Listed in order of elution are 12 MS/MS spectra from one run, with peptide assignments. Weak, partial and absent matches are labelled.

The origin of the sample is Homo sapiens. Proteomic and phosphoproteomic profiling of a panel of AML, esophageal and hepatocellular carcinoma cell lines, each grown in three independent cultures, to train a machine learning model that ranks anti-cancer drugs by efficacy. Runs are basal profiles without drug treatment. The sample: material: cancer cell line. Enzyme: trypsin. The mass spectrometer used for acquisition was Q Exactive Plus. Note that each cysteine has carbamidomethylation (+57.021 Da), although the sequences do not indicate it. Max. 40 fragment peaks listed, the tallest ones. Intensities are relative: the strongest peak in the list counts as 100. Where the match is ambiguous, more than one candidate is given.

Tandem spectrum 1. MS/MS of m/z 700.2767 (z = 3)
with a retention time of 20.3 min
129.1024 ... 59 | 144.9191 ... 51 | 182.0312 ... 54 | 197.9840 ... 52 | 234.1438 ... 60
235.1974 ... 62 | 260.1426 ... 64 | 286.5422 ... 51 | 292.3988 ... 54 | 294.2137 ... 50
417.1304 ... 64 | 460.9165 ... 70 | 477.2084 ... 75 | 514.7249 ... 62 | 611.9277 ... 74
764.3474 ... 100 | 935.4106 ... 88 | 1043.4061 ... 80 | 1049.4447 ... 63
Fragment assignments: 234.1438 -> y2 +SK; 764.3474 -> y7; 935.4106 -> y9 +GN; 1049.4447 -> y11 +GG; 477.2084 -> b5; 129.1024 -> y1-H2O
Hits:
- KM[Oxidation]SGGS[Phospho]TMSSGGGNTNNSNSK (25%)
- KM[Oxidation]SGGST[Phospho]MSSGGGNTNNSNSK (20%)
- KMSGGS[Phospho]TM[Oxidation]SSGGGNTNNSNSK (15%)
- KM[Oxidation]SGGSTMS[Phospho]SGGGNTNNSNSK (15%)
- another sequence or form (25%)
These differ only in where the modification sits.

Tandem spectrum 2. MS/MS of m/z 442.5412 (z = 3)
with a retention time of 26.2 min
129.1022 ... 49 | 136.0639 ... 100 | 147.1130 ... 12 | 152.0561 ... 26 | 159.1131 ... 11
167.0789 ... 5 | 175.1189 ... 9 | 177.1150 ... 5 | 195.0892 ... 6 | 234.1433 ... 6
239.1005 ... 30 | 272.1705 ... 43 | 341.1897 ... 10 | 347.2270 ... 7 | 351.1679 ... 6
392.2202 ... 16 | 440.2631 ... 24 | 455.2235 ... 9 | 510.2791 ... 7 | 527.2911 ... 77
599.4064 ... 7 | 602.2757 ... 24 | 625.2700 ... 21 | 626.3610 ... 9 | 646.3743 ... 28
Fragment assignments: 175.1189 -> y1 +R; 272.1705 -> y2 +P; 625.2700 -> y5 +SVS[Phospho]; 602.2757 -> b5; 341.1897 -> y3-H3PO4; 440.2631 -> y4-H3PO4; 527.2911 -> y5-H3PO4; 626.3610 -> y6-H3PO4; 455.2235 -> b4-H2O
Hits:
- KEQSEVSVS[Phospho]PR (98%)

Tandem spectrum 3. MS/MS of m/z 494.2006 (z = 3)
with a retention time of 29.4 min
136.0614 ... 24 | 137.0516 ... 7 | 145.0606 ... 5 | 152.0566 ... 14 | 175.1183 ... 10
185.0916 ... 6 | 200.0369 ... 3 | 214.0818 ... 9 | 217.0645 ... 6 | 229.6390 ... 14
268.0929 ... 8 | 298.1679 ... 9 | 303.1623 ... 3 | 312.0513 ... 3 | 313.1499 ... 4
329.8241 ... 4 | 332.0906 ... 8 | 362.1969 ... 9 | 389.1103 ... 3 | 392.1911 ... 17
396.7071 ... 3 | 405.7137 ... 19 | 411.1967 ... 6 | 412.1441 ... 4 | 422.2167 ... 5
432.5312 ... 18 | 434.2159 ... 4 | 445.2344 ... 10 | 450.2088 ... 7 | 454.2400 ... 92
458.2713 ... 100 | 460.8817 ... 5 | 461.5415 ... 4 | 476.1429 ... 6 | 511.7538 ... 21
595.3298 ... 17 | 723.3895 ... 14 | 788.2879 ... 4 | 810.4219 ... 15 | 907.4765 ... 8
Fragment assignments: 175.1183 -> y1 +R; 458.2713 -> y4 +PSV; 229.6390 -> y4++; 595.3298 -> y5 +H; 298.1679 -> y5++; 723.3895 -> y7 +GA; 362.1969 -> y7++; 810.4219 -> y8 +S; 405.7137 -> y8++; 907.4765 -> y9 +P; 454.2400 -> y9++; 511.7538 -> y10++ +D; 145.0606 -> b2 +SG; 396.7071 -> y8-H2O++; 445.2344 -> y9-H2O++; 214.0818 -> b3-H3PO4; 476.1429 -> b5-H3PO4; 788.2879 -> b9-H3PO4; 461.5415 -> prec-H3PO4+++; 185.0916 -> PS internal; 313.1499 -> PSGA internal; 450.2088 -> PSGAH internal
Hits:
- SGS[Phospho]M[Oxidation]DPSGAHPSVR (70%)
- S[Phospho]GSM[Oxidation]DPSGAHPSVR (30%)
These differ only in where the modification sits.

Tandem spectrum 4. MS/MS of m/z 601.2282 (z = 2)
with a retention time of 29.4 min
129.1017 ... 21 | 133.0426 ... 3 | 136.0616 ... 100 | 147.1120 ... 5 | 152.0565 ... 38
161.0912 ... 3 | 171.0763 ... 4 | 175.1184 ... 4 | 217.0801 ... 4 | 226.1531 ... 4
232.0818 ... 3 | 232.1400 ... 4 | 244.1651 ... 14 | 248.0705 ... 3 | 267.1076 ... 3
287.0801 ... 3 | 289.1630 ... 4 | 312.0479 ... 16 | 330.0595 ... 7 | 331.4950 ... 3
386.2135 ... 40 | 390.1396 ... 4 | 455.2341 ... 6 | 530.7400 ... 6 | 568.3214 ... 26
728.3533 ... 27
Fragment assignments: 175.1184 -> y1 +R; 232.1400 -> y2 +G; 289.1630 -> y3 +G; 386.2135 -> y4 +P; 455.2341 -> y5-H3PO4; 568.3214 -> y6-H3PO4; 728.3533 -> y7-H3PO4; 133.0426 -> C(cam) immonium
Hits:
- AGSCCLS[Phospho]PGGR (99%)

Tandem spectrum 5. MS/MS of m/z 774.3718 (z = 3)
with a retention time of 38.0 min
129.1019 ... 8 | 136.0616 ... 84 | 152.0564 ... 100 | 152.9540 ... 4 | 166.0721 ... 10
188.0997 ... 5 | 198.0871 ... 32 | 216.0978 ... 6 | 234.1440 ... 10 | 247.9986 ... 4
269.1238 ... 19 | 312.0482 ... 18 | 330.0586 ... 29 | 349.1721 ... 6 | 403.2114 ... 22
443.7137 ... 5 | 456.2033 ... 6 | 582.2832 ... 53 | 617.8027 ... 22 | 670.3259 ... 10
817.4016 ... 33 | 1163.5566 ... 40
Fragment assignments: 234.1440 -> y2 +SK; 349.1721 -> y3 +D; 817.4016 -> y8; 129.1019 -> b2++ +KK; 443.7137 -> y9-H3PO4++; 670.3259 -> y14-H3PO4++
Hits:
- KKPGDASSLPDAGLS[Phospho]PGSQVDSK (85%)
- another sequence or form (15%)

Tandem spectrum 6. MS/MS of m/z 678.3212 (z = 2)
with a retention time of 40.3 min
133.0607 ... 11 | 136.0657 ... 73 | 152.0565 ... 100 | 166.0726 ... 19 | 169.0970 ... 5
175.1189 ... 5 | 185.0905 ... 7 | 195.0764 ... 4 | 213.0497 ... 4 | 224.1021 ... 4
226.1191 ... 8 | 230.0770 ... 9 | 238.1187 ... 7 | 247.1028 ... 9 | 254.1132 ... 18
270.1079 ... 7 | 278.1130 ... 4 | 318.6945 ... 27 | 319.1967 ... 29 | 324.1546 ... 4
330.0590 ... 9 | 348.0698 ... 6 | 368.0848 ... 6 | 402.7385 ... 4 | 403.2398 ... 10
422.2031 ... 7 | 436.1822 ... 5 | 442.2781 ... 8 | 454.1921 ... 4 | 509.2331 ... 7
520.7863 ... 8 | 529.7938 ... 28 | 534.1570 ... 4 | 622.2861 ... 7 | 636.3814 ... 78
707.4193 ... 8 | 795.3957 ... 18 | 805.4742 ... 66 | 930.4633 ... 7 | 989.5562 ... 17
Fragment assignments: 175.1189 -> y1 +R; 442.2781 -> y4 +PGL; 636.3814 -> y6 +PP; 318.6945 -> y6++; 707.4193 -> y7 +A; 402.7385 -> y8++ +P; 368.0848 -> b3 +AES[Phospho]; 270.1079 -> b3-H3PO4; 454.1921 -> b5-H3PO4; 534.1570 -> b5-H2O; 622.2861 -> b7-H3PO4
Hits:
- AES[Phospho]PSPAPPPGLR (90%)
- AESPS[Phospho]PAPPPGLR (5%)
These differ only in where the modification sits.

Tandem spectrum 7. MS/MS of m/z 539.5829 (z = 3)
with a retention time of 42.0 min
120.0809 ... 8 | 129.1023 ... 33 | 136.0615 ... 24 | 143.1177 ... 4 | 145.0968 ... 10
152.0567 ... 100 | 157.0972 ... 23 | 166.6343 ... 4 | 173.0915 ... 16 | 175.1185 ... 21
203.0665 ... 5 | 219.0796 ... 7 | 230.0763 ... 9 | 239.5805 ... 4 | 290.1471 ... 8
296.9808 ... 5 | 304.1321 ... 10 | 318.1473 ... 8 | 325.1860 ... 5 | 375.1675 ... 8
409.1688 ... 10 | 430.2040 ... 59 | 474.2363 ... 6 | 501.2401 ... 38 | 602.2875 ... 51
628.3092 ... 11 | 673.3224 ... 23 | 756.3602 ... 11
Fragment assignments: 175.1185 -> y1 +R; 290.1471 -> y2 +D; 157.0972 -> b2 +GV; 304.1321 -> b3 +M[Oxidation]; 375.1675 -> b4 +A; 474.2363 -> b5 +V; 430.2040 -> y4-H3PO4; 501.2401 -> y5-H3PO4; 602.2875 -> y6-H3PO4; 673.3224 -> y7-H3PO4; 628.3092 -> b7-H2O; 129.1023 -> a2; 145.0968 -> TA-CO internal; 173.0915 -> TA internal; 219.0796 -> M[Oxidation]A internal; 318.1473 -> VM[Oxidation]A internal
Hits:
- GVM[Oxidation]AVTAVTATAAS[Phospho]DR (99%)

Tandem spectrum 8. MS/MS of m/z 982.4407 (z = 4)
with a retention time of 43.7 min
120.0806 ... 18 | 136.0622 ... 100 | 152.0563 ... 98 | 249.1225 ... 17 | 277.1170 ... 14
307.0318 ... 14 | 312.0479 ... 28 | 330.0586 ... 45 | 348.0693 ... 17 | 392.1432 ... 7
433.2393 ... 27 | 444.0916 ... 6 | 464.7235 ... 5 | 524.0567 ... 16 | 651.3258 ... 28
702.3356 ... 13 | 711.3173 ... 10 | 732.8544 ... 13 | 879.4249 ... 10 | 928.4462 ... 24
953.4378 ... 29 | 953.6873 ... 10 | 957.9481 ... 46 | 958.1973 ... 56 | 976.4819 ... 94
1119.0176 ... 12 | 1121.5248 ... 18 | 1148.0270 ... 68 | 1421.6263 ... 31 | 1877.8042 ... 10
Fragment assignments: 433.2393 -> y4; 702.3356 -> y7 +GPD; 928.4462 -> y9 +PE; 464.7235 -> y9++; 732.8544 -> y15++; 879.4249 -> y17++ +HR; 976.4819 -> y19++ +PP; 651.3258 -> y19+++; 277.1170 -> b2 +FE; 392.1432 -> b3 +D; 953.4378 -> b7; 1121.5248 -> b9 +PA; 1421.6263 -> b12 +QGD; 711.3173 -> b12++; 1148.0270 -> y23-H3PO4++; 1877.8042 -> b17-H3PO4; 249.1225 -> a2; 957.9481 -> prec-H3PO4++++; 120.0806 -> F immonium; 958.1973 -> prec-H3PO4++++ isotope
Hits:
- FEDYLREPAQGDLGCGS[Phospho]PPHRPPAPSSPEGPDTGQK (90%)

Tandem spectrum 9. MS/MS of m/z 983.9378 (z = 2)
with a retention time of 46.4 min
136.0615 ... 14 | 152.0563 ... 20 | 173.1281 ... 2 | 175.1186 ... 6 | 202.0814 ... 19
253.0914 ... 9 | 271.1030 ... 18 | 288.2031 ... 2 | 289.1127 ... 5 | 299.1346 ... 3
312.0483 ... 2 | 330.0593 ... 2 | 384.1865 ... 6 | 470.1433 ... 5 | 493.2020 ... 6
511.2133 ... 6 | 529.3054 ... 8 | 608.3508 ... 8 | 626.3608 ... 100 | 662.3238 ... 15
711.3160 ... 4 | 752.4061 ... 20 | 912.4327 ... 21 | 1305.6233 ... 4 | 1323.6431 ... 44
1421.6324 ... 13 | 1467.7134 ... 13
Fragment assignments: 175.1186 -> y1 +R; 288.2031 -> y2 +I; 529.3054 -> y5 +PGS; 626.3608 -> y6 +P; 1421.6324 -> y13; 711.3160 -> y13++; 202.0814 -> b2 +NS; 289.1127 -> b3 +S; 608.3508 -> y6-H2O; 752.4061 -> y8-H3PO4; 912.4327 -> y9-H3PO4; 1323.6431 -> y13-H3PO4; 662.3238 -> y13-H3PO4++; 1467.7134 -> y15-H3PO4; 271.1030 -> b3-H2O; 384.1865 -> b4-H2O; 299.1346 -> PSN internal
Hits:
- NSSLGSPSNLCGS[Phospho]PPGSIR (99%)

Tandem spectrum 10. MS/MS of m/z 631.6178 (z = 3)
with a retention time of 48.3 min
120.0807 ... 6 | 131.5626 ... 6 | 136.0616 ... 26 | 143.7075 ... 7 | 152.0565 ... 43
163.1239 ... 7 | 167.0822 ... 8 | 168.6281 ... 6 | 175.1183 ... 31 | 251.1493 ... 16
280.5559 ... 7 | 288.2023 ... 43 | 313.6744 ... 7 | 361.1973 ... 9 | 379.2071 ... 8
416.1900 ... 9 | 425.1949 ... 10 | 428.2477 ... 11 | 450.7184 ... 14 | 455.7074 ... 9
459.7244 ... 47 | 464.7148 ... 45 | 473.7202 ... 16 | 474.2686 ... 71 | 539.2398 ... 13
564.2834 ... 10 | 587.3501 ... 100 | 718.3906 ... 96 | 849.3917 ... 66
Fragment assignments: 175.1183 -> y1 +R; 288.2023 -> y2 +L; 474.2686 -> y4 +GE; 587.3501 -> y5 +I; 718.3906 -> y6 +M; 251.1493 -> b2 +HL; 379.2071 -> b3 +Q; 564.2834 -> b5 +QG; 361.1973 -> b3-H2O; 425.1949 -> b8-H3PO4++; 473.7202 -> b9-H3PO4++; 539.2398 -> b10-H3PO4++
Hits:
- HLQQGSES[Phospho]PMMIGELR (75%)
- HLQQGS[Phospho]ESPMMIGELR (25%)
These differ only in where the modification sits.

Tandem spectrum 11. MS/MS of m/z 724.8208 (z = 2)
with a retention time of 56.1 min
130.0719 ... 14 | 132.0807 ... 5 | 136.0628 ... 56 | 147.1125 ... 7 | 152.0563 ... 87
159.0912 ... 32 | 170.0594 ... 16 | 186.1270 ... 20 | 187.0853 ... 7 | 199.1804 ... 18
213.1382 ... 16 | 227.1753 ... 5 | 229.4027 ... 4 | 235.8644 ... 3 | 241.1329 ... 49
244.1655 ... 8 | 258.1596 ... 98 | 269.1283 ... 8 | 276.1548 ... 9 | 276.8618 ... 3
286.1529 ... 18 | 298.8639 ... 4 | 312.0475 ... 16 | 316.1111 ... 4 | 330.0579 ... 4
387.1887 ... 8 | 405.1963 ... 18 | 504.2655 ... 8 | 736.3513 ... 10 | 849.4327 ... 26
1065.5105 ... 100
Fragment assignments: 147.1125 -> y1 +K; 276.1548 -> y2 +E; 405.1963 -> y3 +E; 504.2655 -> y4 +V; 286.1529 -> b2 +WV; 387.1887 -> y3-H2O; 736.3513 -> y6-H3PO4; 849.4327 -> y7-H3PO4; 1065.5105 -> y9-H3PO4; 258.1596 -> a2; 159.0912 -> W immonium
Hits:
- WVSELS[Phospho]YVEEK (98%)

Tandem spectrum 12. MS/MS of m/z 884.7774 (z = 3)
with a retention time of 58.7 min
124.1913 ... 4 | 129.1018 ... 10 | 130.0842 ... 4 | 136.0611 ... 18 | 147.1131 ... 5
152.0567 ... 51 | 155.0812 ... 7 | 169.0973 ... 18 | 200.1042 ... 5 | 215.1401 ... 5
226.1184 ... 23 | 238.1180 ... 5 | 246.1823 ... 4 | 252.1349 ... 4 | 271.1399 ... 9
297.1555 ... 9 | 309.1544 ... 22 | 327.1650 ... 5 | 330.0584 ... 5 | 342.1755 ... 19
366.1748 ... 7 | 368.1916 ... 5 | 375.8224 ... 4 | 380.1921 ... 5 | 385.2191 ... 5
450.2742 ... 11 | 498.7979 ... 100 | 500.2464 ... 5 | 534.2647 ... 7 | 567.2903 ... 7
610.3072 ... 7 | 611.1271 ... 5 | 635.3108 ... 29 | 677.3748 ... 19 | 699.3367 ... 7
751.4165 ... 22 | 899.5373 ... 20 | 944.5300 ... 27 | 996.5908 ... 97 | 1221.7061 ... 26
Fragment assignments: 147.1131 -> y1 +K; 246.1823 -> y2 +V; 899.5373 -> y9; 450.2742 -> y9++; 996.5908 -> y10 +P; 498.7979 -> y10++; 1221.7061 -> y13 +PGA; 200.1042 -> b3 +GAA; 271.1399 -> b4 +A; 342.1755 -> b5 +A; 699.3367 -> b9; 129.1018 -> y1-H2O; 130.0842 -> y1-NH3; 155.0812 -> PG internal; 169.0973 -> AP internal; 226.1184 -> QP internal; 297.1555 -> APAG internal; 327.1650 -> PGTA internal
Hits:
- GAAAAATGQPGTAPAGT[Phospho]PGAPPLAGMAIVK (75%)
- GAAAAATGQPGT[Phospho]APAGTPGAPPLAGMAIVK (10%)
These differ only in where the modification sits.